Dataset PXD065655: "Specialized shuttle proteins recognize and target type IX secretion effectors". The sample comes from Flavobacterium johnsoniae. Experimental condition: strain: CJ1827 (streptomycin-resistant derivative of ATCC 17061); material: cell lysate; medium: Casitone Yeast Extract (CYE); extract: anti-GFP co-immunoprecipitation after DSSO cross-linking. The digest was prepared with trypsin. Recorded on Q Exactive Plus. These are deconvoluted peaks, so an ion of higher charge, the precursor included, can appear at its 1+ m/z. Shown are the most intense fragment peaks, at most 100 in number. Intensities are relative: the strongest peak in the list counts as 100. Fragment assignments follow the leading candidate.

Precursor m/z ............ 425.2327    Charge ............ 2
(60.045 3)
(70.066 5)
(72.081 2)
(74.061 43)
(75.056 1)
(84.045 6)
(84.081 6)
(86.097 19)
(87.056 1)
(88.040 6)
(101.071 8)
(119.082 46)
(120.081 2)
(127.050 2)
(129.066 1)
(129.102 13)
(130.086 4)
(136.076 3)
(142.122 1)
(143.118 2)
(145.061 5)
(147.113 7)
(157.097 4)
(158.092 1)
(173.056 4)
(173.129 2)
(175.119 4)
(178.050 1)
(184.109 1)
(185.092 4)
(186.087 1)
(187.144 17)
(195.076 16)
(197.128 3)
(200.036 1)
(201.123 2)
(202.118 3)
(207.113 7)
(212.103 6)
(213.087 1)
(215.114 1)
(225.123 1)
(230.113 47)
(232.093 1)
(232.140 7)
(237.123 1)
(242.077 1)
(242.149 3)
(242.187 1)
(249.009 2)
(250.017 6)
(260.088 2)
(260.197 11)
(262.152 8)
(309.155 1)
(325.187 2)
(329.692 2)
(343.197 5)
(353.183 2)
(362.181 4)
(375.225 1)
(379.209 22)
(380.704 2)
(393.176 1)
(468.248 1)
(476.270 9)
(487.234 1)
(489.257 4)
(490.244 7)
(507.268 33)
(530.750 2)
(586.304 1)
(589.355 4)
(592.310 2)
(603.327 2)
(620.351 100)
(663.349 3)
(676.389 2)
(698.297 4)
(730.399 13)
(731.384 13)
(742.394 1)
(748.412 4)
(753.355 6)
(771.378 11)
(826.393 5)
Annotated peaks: 74.061 a(1), 84.045 imm Q-NH3, 86.097 imm L/I, 101.071 imm Q, 120.081 imm F, 158.092 y(1)-NH3, 175.119 y(1), 202.118 a(2), 212.103 b(2)-H2O, 213.087 b(2)-NH3, 215.114 y(2)-NH3, 230.113 b(2), 232.140 y(2), 242.149 QL internal, 325.187 b(3)-H2O, 343.197 b(3), 362.181 y(3)-NH3, 379.209 y(3), 489.257 y(4)-H2O, 490.244 y(4)-NH3, 507.268 y(4), 603.327 y(5)-NH3, 620.351 y(5), 731.384 y(6)-NH3, 748.412 y(6)
First choice: TQLQFGR (prob. 0.99)
Modifications: none | Chemical formula: C37H60N12O11 | Error: +0.5 ppm | Protein: Protein involved in gliding motility SprA (SAMN05444388_101261, A0A1M5G5I4) | Protein positions: 245-251 | Organism: Flavobacterium johnsoniae | Measured neutral mass: 848.451 Da